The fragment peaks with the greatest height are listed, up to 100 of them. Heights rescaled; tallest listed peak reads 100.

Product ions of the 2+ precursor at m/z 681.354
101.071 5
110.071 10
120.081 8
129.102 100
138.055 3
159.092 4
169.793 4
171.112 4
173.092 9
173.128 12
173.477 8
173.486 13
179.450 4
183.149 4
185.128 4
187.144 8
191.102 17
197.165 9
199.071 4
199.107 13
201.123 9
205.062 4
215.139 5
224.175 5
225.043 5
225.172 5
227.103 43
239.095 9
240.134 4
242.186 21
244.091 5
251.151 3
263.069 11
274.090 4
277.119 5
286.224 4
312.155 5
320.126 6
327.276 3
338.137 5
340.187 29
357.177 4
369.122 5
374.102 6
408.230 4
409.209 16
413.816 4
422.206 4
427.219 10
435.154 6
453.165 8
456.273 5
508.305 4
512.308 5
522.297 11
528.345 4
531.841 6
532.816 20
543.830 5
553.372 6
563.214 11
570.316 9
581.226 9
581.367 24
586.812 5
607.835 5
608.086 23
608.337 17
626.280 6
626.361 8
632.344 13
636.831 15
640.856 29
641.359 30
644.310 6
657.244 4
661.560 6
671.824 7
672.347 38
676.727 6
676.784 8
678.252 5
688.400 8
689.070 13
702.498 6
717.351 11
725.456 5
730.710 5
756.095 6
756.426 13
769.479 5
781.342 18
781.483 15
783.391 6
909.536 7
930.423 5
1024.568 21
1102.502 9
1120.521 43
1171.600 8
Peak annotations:
191.102 → y2
338.137 → y3
453.165 → y4
581.226 → y5
781.342 → y7
1120.521 → y10
242.186 → b2
581.367 → b5
781.483 → b7
909.536 → b8
1024.568 → b9
1171.600 → b10
636.831 → b11²⁺
173.092 → y2-H2O
320.126 → y3-H2O
435.154 → y4-H2O
563.214 → y5-H2O
1102.502 → y10-H2O
224.175 → b2-H2O
553.372 → a5
672.347 → precursor-H2O²⁺
340.187 → internal IPE
357.177 → internal IQD
427.219 → internal PEIS
101.071 → immonium Q
Putative peptide: KIPEISIQDM(ox)TA
Confidence: 99%
Modified residues: oxidation on M10; Monoisotopic mass: 1360.6908 Da; Matched intensity: 33%; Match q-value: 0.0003; Protein match: Filamin-A (FLNA, P21333); Taxon: Homo sapiens; Neutral mass: 1360.693 Da; Residues the ladder does not order: K1-I2, P3-I5, S6-I7

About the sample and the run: The biological material was derived from Homo sapiens. No protease was added before measurement. Recorded with HCD fragmentation (instrument: Orbitrap Fusion).